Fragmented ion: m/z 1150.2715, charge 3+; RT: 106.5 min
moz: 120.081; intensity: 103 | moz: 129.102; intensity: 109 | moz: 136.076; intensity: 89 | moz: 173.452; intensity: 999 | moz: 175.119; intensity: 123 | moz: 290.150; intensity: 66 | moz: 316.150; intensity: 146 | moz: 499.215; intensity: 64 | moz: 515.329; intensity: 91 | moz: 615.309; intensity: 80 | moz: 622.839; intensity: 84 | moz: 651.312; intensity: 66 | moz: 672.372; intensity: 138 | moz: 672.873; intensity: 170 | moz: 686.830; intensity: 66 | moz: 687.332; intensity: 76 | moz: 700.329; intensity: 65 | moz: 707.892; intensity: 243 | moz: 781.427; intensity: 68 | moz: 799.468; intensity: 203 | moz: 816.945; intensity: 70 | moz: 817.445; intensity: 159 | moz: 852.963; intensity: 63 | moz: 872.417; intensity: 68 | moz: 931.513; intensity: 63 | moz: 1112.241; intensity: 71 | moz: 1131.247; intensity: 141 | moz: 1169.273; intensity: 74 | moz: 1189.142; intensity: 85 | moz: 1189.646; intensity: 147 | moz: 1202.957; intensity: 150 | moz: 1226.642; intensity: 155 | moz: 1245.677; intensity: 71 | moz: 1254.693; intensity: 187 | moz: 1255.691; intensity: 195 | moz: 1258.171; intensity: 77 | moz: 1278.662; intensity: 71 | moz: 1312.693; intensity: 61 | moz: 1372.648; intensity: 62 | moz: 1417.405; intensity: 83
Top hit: FPIGISFPAGSGLVAFAAVTGSM(ox)PLNMPESVLVR
ID confidence: 60%
Interpreted peaks:
moz: 120.081; intensity: 103; ion: imm(F) | moz: 129.102; intensity: 109; ion: ? | moz: 136.076; intensity: 89; ion: ? | moz: 173.452; intensity: 999; ion: ? | moz: 175.119; intensity: 123; ion: y1 | moz: 290.150; intensity: 66; ion: ? | moz: 316.150; intensity: 146; ion: ? | moz: 499.215; intensity: 64; ion: ? | moz: 515.329; intensity: 91; ion: ? | moz: 615.309; intensity: 80; ion: ? | moz: 622.839; intensity: 84; ion: ? | moz: 651.312; intensity: 66; ion: ? | moz: 672.372; intensity: 138; ion: ? | moz: 672.873; intensity: 170; ion: ? | moz: 686.830; intensity: 66; ion: ? | moz: 687.332; intensity: 76; ion: ? | moz: 700.329; intensity: 65; ion: ? | moz: 707.892; intensity: 243; ion: ? | moz: 781.427; intensity: 68; ion: ? | moz: 799.468; intensity: 203; ion: y7 | moz: 816.945; intensity: 70; ion: ? | moz: 817.445; intensity: 159; ion: ? | moz: 852.963; intensity: 63; ion: ? | moz: 872.417; intensity: 68; ion: ? | moz: 931.513; intensity: 63; ion: ? | moz: 1112.241; intensity: 71; ion: ? | moz: 1131.247; intensity: 141; ion: ? | moz: 1169.273; intensity: 74; ion: ? | moz: 1189.142; intensity: 85; ion: ? | moz: 1189.646; intensity: 147; ion: ? | moz: 1202.957; intensity: 150; ion: ? | moz: 1226.642; intensity: 155; ion: b13-H2O | moz: 1245.677; intensity: 71; ion: ? | moz: 1254.693; intensity: 187; ion: y11 | moz: 1255.691; intensity: 195; ion: y11 isotope | moz: 1258.171; intensity: 77; ion: ? | moz: 1278.662; intensity: 71; ion: ? | moz: 1312.693; intensity: 61; ion: ? | moz: 1372.648; intensity: 62; ion: ? | moz: 1417.405; intensity: 83; ion: ?

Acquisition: The study's record names Sulfurospirillum multivorans and Sulfurospirillum cavolei NBRC 109482. Sample conditions: material: cells; extract: crude extract, short SDS gel cleanup. The digesting enzyme was trypsin. Instrument used: Orbitrap Fusion. Fragmentation used: HCD.